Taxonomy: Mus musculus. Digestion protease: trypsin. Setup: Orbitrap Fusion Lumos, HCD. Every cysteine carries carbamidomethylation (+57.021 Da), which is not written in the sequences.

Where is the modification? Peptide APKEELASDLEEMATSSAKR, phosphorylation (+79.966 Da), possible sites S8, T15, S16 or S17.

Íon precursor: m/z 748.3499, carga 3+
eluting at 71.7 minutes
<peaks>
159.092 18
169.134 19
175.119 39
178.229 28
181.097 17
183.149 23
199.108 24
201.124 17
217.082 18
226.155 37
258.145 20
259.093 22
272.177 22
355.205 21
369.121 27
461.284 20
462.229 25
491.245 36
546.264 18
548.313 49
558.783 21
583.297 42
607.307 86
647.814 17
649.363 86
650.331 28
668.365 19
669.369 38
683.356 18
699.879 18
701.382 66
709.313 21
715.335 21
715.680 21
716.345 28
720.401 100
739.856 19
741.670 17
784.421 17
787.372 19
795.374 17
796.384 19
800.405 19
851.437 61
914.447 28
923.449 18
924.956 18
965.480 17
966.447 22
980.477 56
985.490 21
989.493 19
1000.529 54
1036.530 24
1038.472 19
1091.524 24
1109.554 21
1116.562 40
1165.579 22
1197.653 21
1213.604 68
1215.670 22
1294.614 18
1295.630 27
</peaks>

APKEELAS[Phospho]DLEEMATSSAKR, modified at S8. The site that agrees with y6 at 649.363, y7 at 720.401 and y8 at 851.437 is S8 and not T15. y6 at 649.363, y7 at 720.401 and y8 at 851.437 can be explained by S8 but not by S16. S8, not S17, is consistent with y6 at 649.363, y7 at 720.401 and y8 at 851.437.

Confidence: 0.99
Fragment assignments:
m/z 175.119: y1
m/z 461.284: y4
m/z 462.229: b9-H3PO4^2
m/z 546.264: y10-H2O^2
m/z 548.313: y5
m/z 583.297: b11-H3PO4^2
m/z 647.814: b12-H3PO4^2
m/z 649.363: y6
m/z 668.365: b6
m/z 715.680: prec-H3PO4^3
m/z 720.401: y7
m/z 851.437: y8
m/z 923.449: b9-H3PO4
m/z 980.477: y9
m/z 1036.530: b10-H3PO4
m/z 1091.524: y10-H2O
m/z 1165.579: b11-H3PO4
m/z 1294.614: b12-H3PO4